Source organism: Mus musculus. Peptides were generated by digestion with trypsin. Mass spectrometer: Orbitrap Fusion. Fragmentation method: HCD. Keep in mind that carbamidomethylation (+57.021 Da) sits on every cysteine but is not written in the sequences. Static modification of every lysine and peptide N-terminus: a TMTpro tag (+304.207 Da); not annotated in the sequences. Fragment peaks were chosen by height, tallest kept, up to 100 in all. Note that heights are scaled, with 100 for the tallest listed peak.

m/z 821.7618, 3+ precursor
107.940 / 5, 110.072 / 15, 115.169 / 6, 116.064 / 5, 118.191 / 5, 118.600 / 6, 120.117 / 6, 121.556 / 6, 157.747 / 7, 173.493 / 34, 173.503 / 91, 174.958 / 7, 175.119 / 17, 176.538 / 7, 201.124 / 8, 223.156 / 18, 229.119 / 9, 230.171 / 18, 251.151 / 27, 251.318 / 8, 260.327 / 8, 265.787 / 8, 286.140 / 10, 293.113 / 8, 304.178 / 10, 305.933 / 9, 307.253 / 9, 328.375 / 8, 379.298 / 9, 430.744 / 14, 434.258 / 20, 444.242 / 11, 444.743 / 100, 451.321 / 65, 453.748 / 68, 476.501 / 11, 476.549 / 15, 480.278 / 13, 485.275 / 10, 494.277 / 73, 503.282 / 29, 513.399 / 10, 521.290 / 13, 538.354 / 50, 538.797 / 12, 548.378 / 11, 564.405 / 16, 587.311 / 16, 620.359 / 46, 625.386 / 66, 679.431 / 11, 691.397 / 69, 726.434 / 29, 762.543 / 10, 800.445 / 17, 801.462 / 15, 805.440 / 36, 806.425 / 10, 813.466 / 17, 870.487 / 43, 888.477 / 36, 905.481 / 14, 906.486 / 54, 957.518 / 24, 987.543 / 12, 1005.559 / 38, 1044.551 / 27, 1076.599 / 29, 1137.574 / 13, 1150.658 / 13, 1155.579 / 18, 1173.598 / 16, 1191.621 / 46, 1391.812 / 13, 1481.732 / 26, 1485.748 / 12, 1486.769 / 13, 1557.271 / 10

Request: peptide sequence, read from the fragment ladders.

The 3+ precursor ion, m/z 821.7618, has neutral mass 2462.264 Da.

y-ion ladder, read starting at the C-terminus, from H2O plus a proton (19.018):
y1 451.321: +432.303 = K(+304.21)
y2 538.354: +87.033 = S
y3 625.386: +87.032 = S
y4 726.434: +101.048 = T
y5 813.466: +87.032 = S
y6 870.487: +57.021 = G
y7 957.518: +87.031 = S
y8 1044.551: +87.033 = S
y9 1173.598: +129.047 = E
Intact peptide (MH+) less the final y ion: 1289.67 = an unassigned stretch

From the N-terminus, the b series, with one proton (1.007) as its origin:
b1 434.258: +433.251 = E with the terminal +304.21
b2 521.290: +87.032 = S
b3 620.359: +99.069 = V
b4 691.397: +71.038 = A
b5 805.440: +114.043 = N
b6 906.486: +101.046 = T
b7 1005.559: +99.073 = V
b8 1076.599: +71.040 = A
b9 1191.621: +115.022 = D

b 1191.621 plus y 1173.598 differs from the neutral mass plus two protons by 99.06 = V

Calculated mass 2462.263 Da; matched peptide ESVANTVADVESSGSTSSK.

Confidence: confident
Assigned peaks: 201.124 -> internal-TV, 229.119 -> internal-VE, 286.140 -> internal-VAD, 434.258 -> b1, 451.321 -> y1, 503.282 -> b2-H2O, 521.290 -> b2, 538.354 -> y2, 620.359 -> b3, 625.386 -> y3, 691.397 -> b4, 726.434 -> y4, 805.440 -> b5, 813.466 -> y5, 870.487 -> y6, 888.477 -> b6-H2O, 906.486 -> b6, 957.518 -> y7, 987.543 -> b7-H2O, 1005.559 -> b7, 1044.551 -> y8, 1076.599 -> b8, 1155.579 -> y9-H2O, 1173.598 -> y9, 1191.621 -> b9